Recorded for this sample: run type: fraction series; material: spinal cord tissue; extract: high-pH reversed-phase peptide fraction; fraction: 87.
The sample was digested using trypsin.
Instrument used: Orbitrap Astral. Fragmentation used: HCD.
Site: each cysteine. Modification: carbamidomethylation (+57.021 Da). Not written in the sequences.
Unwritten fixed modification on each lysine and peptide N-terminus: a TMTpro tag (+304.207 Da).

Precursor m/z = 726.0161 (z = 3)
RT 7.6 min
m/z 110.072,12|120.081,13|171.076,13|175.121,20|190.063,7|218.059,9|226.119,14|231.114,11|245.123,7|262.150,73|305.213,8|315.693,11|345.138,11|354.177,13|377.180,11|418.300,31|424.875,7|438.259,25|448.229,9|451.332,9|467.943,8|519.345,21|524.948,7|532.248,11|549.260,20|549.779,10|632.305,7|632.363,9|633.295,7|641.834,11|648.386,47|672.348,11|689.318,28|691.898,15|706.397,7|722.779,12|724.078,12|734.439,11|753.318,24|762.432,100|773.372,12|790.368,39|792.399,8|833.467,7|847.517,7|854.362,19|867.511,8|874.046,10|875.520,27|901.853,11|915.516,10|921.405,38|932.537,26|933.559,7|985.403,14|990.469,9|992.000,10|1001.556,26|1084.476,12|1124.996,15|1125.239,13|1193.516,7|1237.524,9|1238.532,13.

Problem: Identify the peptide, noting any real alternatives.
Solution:
1) ITENIGCVMTGM(ox)TADSR (99%)

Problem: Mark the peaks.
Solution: [(175.121, "y1"), (190.063, "int(GC-CO)"), (218.059, "int(GC)"), (231.114, "int(VM)"), (245.123, "y2-NH3"), (262.150, "y2"), (305.213, "intact tag"), (345.138, "int(TEN)"), (377.180, "y3"), (418.300, "b1"), (519.345, "b2"), (549.260, "y5"), (648.386, "b3"), (689.318, "y7-CH4SO"), (734.439, "a4"), (753.318, "y7"), (762.432, "b4"), (790.368, "y8-CH4SO"), (847.517, "a5"), (854.362, "y8"), (875.520, "b5"), (915.516, "b6-NH3"), (921.405, "y9-CH4SO"), (932.537, "b6"), (985.403, "y9"), (1084.476, "y10"), (1237.524, "y12-CH4SO"), (1238.532, "y12-CH4SO+i")]

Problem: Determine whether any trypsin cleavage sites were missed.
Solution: It has none.

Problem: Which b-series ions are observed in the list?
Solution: b1, b2, b3, b4, b5 and b6.

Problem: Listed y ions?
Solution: y1, y2, y3, y5, y7, y8, y9 and y10.